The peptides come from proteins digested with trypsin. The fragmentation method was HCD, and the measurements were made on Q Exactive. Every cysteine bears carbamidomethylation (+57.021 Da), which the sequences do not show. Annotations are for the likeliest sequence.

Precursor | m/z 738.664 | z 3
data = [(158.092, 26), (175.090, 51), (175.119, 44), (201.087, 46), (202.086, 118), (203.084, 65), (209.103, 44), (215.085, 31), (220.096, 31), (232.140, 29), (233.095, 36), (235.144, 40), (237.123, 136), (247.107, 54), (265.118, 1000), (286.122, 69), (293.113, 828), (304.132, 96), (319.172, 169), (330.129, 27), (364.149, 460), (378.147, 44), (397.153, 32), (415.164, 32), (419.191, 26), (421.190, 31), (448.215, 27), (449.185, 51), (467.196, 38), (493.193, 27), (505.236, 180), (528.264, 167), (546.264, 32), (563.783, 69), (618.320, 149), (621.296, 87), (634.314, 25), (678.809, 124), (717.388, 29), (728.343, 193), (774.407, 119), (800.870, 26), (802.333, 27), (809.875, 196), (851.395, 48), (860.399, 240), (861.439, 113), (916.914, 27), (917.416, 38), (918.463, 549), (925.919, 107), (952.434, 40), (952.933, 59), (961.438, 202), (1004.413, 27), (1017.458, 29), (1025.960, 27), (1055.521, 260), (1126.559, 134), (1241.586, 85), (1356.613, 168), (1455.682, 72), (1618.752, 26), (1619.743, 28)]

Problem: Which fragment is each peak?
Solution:
y1 +R	175.119
y2 +G	232.140
y3 +S	319.172
y4 +E	448.215
y5 +G	505.236
y6 +L	618.320
y7 +V	717.388
y8 +G	774.407
y9 +S	861.439
y10 +G	918.463
y11 +H	1055.521
y11^2	528.264
y12 +A	1126.559
y12^2	563.783
y13 +D	1241.586
y13^2	621.296
y14 +D	1356.613
y14^2	678.809
y15 +V	1455.682
y15^2	728.343
y16 +Y	1618.752
y16^2	809.875
y17^2 +T	860.399
y18^2 +M	925.919
y19^2 +A	961.438
y20^2 +E	1025.960
b2 +YE	293.113
b3 +A	364.149
y1-NH3	158.092
y16-H2O^2	800.870
y17-H2O^2	851.395
y18-H2O^2	916.914
y19-H2O^2	952.434
y19-NH3^2	952.933
a2	265.118
AM-CO internal	175.090
EA internal	201.087
AM internal	203.084
AH internal	209.103
MT-H2O internal	215.085
MT internal	233.095
AMT-H2O internal	286.122
AMT internal	304.132
VDD internal	330.129
AMTY internal	467.196
YVDD internal	493.193
y18-H2O^2 isotope	917.416
y16 isotope	1619.743

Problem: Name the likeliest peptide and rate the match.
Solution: YEAMTYVDDAHGSGVLGESGR
Probability correct: 0.99

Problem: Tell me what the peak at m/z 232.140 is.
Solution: The peak at m/z 232.140 is the ion y2, which here means the last 2 residues (GR), charge 1+.

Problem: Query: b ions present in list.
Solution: b2 and b3.